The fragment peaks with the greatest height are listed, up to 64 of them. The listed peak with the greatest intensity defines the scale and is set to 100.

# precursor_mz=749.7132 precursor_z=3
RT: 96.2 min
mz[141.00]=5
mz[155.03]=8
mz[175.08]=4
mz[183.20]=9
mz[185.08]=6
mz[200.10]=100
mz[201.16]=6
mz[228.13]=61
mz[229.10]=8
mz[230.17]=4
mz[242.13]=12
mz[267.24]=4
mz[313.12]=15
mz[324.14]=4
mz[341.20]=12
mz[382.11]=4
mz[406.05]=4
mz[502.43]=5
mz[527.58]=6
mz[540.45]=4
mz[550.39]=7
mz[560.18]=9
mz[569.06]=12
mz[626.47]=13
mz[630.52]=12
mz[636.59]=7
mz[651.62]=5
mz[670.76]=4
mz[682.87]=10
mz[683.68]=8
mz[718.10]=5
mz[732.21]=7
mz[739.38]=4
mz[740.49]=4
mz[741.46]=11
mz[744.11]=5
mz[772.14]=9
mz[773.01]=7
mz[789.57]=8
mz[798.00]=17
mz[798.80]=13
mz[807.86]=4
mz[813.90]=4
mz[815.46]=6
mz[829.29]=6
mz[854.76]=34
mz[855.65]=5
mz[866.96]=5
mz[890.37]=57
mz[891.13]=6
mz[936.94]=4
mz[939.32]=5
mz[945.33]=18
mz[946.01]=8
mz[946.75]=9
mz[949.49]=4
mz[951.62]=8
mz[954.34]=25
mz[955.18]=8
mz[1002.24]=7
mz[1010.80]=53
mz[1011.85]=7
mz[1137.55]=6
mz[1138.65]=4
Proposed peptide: NIIQALNDLDWGN(deam)KTMMIR
How sure: probable
Other candidates: NIIQALN(deam)DLDWGNKTMMIR (outside chance)
Too few site-determining ions to place the modification firmly.
Modifications: deamidation on N13; Elemental formula: C97H159N27O30S2; Bonds covered: 9 of 18; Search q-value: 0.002; Species: Methylorubrum extorquens; Neutral mass: 2246.118 Da; Residues whose order the peaks leave open: N1-I2, N7-D10, G12-T15, M16-I18
Fragment assignments, assuming the first: a2 = 200.10; b2 = 228.13; y15++ = 890.37; y17++ = 1010.80; y14++ = 854.76; y16++ = 954.34; y13++ = 798.00; a3 = 313.12; b3 = 341.20; y16-H2O+++ = 630.52; y9++ = 569.06; y9-H2O++ = 560.18; y8 = 951.62; y4 = 550.39; y9 = 1137.55; y1 = 175.08; b3-NH3 = 324.14; b5 = 540.45; y9 isotope = 1138.65

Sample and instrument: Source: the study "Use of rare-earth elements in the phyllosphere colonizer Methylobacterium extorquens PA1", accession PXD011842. The specimen is from Methylorubrum extorquens PA1. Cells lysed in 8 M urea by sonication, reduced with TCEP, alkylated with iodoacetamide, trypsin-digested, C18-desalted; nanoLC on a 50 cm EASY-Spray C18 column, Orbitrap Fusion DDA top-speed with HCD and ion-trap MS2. Sample details: strain: PA1; material: bacterial cells. Enzyme: trypsin. Acquired on Orbitrap Fusion with HCD. Fragment masses are of low resolution, good to about 0.5 m/z.